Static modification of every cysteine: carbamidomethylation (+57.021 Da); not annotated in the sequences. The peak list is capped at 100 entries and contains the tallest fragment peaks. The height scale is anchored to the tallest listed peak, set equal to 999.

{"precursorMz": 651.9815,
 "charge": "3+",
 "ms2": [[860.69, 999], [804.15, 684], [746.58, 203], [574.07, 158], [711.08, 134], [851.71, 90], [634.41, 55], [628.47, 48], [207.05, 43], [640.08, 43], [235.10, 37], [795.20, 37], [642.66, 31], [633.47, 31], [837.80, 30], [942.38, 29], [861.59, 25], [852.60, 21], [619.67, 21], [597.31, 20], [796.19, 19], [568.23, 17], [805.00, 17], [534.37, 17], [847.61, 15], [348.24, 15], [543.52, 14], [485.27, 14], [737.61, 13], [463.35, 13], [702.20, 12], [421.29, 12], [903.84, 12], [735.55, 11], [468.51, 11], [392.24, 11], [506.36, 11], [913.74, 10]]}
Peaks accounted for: y10++ = 597.31; y12++ +IN = 711.08; y13++ +A = 746.58; y14++ +D = 804.15; y15++ +I = 860.69; y15+++ = 574.07; y16++ +Y = 942.38; y16+++ = 628.47; b2 +AY = 235.10; y15-H2O++ = 851.71; a2 = 207.05
Proposed peptide: AYIDAINNDKTSYSHNK (prob. 0.99)
Modifications: none; Formula: C84H128N24O30; Precursor mass error: -0.1 ppm; Intensity explained: 82%; Bonds covered: 6 of 16; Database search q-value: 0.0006; Protein match: Aminotransferase (NWMN_0919, A0A0H3K7A7); Location: 49-65; Order not shown by the fragments: I6-N7, N8-K17

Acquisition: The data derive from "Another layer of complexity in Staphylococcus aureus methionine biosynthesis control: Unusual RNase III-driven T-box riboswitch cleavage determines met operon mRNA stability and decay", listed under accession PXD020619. Species of origin: Staphylococcus aureus subsp. aureus str. Newman. Sample details: strain: Newman; material: cells; medium: chemically defined medium without methionine; treatment: methionine addition after methionine deprivation; dose: 10 mM methionine. The digest was prepared with trypsin. Fragments were measured at unit resolution, so match them within 0.5 m/z.